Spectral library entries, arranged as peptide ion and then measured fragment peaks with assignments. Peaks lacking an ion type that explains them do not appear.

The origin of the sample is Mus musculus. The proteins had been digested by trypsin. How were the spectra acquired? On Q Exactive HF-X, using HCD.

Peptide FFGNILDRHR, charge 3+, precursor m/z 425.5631
120.0811: 100 <F immonium>
175.1194: 19 <y1>
234.6428: 8 <y3²⁺>
267.1491: 15 <a2>
285.1574: 2 <int. GNI>
312.1778: 4 <y2>
319.1419: 2 <int. FGN>
490.7734: 26 <y8²⁺>
555.7997: 3 <y9-NH3²⁺>
564.3067: 15 <y9²⁺>
566.2824: 2 <y4-NH3>
679.3610: 3 <y5-NH3>
Conf.: confident, 99%

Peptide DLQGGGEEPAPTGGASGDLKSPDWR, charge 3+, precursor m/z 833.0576
175.1189: 32 <y1>
186.0884: 8 <int. GGA>
198.0878: 8 <int. TGG-H2O>
201.1232: 76 <a2>
216.0975: 12 <int. TGG>
229.1180: 26 <b2>
299.1718: 22 <int. LQG>
361.1976: 100 <y2>
414.1987: 5 <b4>
573.2758: 17 <y4>
660.3082: 25 <y5>
772.3774: 77 <y15²⁺>
856.4219: 91 <y17²⁺>
901.4940: 15 <y7>
911.9371: 15 <y18-H2O²⁺>
1070.9966: 37 <y22²⁺>
1345.6431: 9 <y13>
1543.7485: 19 <y15>
1711.8313: 7 <y17>
Conf.: confident, 99%

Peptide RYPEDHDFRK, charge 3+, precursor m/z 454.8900
110.0717: 100 <H immonium>
129.1024: 49 <y1-H2O>
136.0758: 18 <Y immonium>
147.1129: 13 <y1>
225.0988: 9 <int. DH-CO>
253.0931: 10 <int. DH>
320.1714: 23 <b2>
351.6876: 31 <y5²⁺>
450.2822: 29 <y3>
518.2721: 10 <a4>
546.2666: 22 <b4>
565.3115: 32 <y4>
644.2693: 5 <b5-NH3>
661.2940: 52 <b5>
702.3702: 5 <y5>
817.3928: 3 <y6>
913.3772: 2 <b7>
1043.4899: 1 <y8>
Conf.: confident, 99%